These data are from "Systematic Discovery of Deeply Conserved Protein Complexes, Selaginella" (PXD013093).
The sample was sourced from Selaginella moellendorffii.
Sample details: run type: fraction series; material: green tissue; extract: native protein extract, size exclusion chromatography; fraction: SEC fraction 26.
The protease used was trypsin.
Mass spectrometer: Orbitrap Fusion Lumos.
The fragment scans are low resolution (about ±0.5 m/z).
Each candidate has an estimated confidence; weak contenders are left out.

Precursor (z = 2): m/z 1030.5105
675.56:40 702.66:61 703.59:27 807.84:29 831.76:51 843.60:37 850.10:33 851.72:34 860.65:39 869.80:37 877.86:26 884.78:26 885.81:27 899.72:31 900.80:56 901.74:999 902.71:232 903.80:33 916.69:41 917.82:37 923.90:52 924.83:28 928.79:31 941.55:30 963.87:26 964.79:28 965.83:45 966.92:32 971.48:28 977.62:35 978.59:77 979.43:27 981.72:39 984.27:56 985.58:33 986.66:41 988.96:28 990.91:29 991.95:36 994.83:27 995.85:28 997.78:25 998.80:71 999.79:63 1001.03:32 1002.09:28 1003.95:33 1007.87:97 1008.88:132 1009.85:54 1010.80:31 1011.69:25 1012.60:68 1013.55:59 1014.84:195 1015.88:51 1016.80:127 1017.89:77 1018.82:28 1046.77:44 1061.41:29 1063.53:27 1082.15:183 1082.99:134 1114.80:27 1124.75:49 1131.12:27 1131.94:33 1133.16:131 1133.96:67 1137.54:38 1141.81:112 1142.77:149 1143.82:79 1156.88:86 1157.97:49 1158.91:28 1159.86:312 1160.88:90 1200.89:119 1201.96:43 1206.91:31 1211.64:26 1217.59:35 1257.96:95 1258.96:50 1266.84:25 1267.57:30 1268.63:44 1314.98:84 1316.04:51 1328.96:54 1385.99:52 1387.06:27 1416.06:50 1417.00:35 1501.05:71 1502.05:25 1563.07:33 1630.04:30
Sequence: FLGLEDANGEIPENSLWR [0.99]
Precursor error: +2.6 ppm
Explained intensity: 42%
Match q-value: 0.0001
Protein match: Uncharacterized protein AIR3L1-2 (AIR3L1-2, D8RND3)
Residues the ladder does not order: F1-L4, D6-A7, G9-E10, P12-R18
Peaks accounted for: y7 at 901.74, y8 at 1014.84, y10 at 1200.89, y11 at 1314.98, y13 at 1501.05, y14 at 1630.04, b8 at 860.65, b10 at 1046.77, b11 at 1159.86, y8-NH3 at 997.78, b8-NH3 at 843.60, b9-H2O at 899.72, b11-H2O at 1141.81, b11-NH3 at 1142.77, y7 isotope at 902.71, y8 isotope at 1015.88, b11 isotope at 1160.88, y10 isotope at 1201.96, y11 isotope at 1316.04, y13 isotope at 1502.05